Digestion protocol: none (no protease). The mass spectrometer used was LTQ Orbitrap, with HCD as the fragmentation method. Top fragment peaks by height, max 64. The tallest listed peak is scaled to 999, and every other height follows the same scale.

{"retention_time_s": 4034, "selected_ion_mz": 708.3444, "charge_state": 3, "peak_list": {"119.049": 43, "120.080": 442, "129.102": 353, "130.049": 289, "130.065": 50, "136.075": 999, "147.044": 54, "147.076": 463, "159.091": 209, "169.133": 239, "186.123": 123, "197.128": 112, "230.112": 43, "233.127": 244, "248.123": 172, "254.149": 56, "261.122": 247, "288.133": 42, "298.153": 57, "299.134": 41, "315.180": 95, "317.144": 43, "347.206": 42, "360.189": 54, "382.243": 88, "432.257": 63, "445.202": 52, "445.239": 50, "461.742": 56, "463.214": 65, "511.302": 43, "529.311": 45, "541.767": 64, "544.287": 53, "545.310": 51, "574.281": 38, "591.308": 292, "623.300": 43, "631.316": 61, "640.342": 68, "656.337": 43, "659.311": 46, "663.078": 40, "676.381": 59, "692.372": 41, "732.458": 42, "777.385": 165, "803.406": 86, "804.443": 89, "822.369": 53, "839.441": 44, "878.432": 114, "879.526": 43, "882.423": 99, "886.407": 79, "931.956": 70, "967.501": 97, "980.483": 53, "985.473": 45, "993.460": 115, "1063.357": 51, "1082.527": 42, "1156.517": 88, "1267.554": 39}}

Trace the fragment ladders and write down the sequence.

Given a precursor m/z of 708.3444 and a charge of 3+, the neutral mass equals 2122.011 Da.

y ladder, read from the C-terminal end, beginning with water plus a proton (19.018):
y1 147.076: +128.058 = Q
y2 248.123: +101.047 = T
y4 463.214: +215.091 = a gap that may be N + T, or Q + S (this step gives no order)
y5 591.308: +128.094 = K
y6 777.385: +186.077 = W
y7 878.432: +101.047 = T
y8 993.460: +115.028 = D
y9 1156.517: +163.057 = Y
From the final y ion to the full peptide (MH+): 966.50 = a gap (residues unknown)

The b-ion series, read from the N-terminus, with a start of 1.007 (one proton):
b2 261.122: +260.115 = a gap that may be L/I + M(+15.99), or P + Y (this step gives no order)
b3 360.189: +99.067 = V
b5 545.310: +185.121 = a gap that may be G + K (this step gives no order)
b6 692.372: +147.062 = F
b7 839.441: +147.069 = F
b8 967.501: +128.060 = Q

These singly charged ions give only part of the sequence: [gap 260.115]V[gap 185.121]FFQYDTWK[gap 215.091]TQ.

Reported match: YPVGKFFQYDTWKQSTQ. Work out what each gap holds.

- YP: calculated 260.116, observed 260.115
- GK: calculated 185.116, observed 185.121
- QS: calculated 215.091, observed 215.091
Total: 2122.016 Da calculated, 2122.011 Da from the precursor.

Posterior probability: 99%
Interpreted peaks: 136.075 = immonium Y, 147.076 = y1, 120.080 = immonium F, 591.308 = y5, 130.049 = y1-NH3, 261.122 = b2, 233.127 = a2, 169.133 = int. PV-CO, 159.091 = immonium W, 248.123 = y2, 777.385 = y6, 186.123 = int. GK, 993.460 = y8, 878.432 = y7, 197.128 = int. PV, 882.423 = y14(2+), 967.501 = b8, 315.180 = int. WK, 1156.517 = y9, 382.243 = int. PVGK, 931.956 = y15(2+), 463.214 = y4, 432.257 = int. VGKF, 676.381 = int. PVGKFF, 254.149 = int. PVG, 360.189 = b3, 980.483 = y16(2+), 544.287 = int. TWKQ, 445.202 = y4-H2O, 545.310 = b5, 445.239 = int. KQST, 529.311 = int. PVGKF, 839.441 = b7, 230.112 = y2-H2O, 317.144 = y3-H2O, 623.300 = b10(2+), 288.133 = int. TW, 692.372 = b6, 1267.554 = y10-NH3, 574.281 = y5-NH3